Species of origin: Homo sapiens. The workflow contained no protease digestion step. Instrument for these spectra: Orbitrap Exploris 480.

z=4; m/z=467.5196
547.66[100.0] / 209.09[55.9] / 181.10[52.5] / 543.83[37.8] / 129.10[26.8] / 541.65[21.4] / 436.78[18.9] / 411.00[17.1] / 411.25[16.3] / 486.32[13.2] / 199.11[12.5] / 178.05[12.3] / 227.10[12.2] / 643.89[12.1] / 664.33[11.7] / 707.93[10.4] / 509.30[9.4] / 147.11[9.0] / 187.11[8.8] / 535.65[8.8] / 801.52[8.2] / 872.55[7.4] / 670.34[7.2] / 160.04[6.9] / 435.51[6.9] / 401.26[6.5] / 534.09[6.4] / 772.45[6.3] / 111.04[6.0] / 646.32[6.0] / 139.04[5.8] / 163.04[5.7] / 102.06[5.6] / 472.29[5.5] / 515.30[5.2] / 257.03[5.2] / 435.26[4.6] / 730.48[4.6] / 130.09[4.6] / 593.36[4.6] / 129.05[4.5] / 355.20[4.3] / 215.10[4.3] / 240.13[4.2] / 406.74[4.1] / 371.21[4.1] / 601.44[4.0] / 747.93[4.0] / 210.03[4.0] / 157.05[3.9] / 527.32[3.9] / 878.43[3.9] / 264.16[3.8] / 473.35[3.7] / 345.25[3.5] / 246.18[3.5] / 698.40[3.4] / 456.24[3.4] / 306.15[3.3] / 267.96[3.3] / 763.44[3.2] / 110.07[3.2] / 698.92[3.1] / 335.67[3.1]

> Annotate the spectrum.
ion	m/z
y15^3+	547.66
b2-18	209.09
y10^2+	543.83
y1-18	129.10
y8^2+	436.78
y15^4+	411.00
y15^4+ isotope	411.25
y9^2+	486.32
a2	199.11
b2	227.10
y12^2+	643.89
b6-18	664.33
y13^2+	707.93
y1	147.11
VD-28 internal	187.11
y7	801.52
y8	872.55
PEKTVD internal	670.34
y16^4+ isotope	435.51
y7^2+	401.26
y14^2+	772.45
a1	102.06
y13^3+	472.29
y14^3+	515.30
y16^4+	435.26
y6	730.48
y1-17	130.09
y11^2+	593.36
PEK internal	355.20
VD internal	215.10
y5	601.44
b8-18	878.43
y4	473.35
y3	345.25
y2	246.18
PEKT internal	456.24
b3-18	306.15
y14-18^2+	763.44
y13-18^2+	698.92

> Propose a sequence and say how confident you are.
EPPEKTVDVAAEKKVVK
Reliability: 99%